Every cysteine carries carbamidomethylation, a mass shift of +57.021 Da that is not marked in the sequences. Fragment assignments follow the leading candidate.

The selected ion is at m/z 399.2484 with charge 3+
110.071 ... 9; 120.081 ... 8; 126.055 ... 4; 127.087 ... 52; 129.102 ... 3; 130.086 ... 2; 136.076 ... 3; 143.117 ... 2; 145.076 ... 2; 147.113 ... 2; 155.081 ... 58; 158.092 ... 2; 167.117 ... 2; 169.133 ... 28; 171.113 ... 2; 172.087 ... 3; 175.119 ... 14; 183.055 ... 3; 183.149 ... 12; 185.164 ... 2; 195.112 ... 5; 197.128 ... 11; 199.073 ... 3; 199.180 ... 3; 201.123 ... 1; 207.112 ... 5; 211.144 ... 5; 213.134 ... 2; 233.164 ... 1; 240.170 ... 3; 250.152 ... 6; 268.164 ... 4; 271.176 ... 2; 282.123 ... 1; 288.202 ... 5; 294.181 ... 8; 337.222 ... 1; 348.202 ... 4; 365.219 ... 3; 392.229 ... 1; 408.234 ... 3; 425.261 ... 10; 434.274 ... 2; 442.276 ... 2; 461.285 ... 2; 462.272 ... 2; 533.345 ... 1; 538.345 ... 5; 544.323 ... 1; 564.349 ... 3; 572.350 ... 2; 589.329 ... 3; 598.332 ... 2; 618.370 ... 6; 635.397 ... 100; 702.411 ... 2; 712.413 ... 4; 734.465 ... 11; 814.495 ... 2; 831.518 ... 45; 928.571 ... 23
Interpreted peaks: imm H (110.071); a2 (127.087); b2 (155.081); y1-NH3 (158.092); int PP-CO (167.117); int PV-CO (169.133); y1 (175.119); int PL-CO (183.149); int PP (195.112); int PV (197.128); int PL (211.144); y3++ (213.134); a3 (240.170); b3-H2O (250.152); b3 (268.164); y2-NH3 (271.176); y2 (288.202); int PPV (294.181); a4 (337.222); int PLH (348.202); b4 (365.219); y3-NH3 (408.234); y3 (425.261); a5 (434.274); int PLHL (461.285); b5 (462.272); y4 (538.345); int PVPLH (544.323); y5-NH3 (618.370); y5 (635.397); y6 (734.465); y7-NH3 (814.495); y7 (831.518); y8 (928.571)
Assignment: GPLPPVPLHLR [near certain, 99%]
Mods: none
Formula: C57H94N16O12
Calculated mass: 1194.7237 Da
Precursor error: -0.3 ppm
Backbone bonds with an ion: 9 of 10

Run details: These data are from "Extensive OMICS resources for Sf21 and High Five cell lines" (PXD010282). The study covers Spodoptera frugiperda and Trichoplusia ni. Experimental condition: strain: Sf21; material: cells; extract: tryptic peptides, high pH reversed-phase prefractionated; method: MaxQuant Andromeda peak list, HCD FTMS. Peptides were generated by digestion with trypsin. Processing: isotope clusters collapsed and converted to charge 1; other peaks left as measured.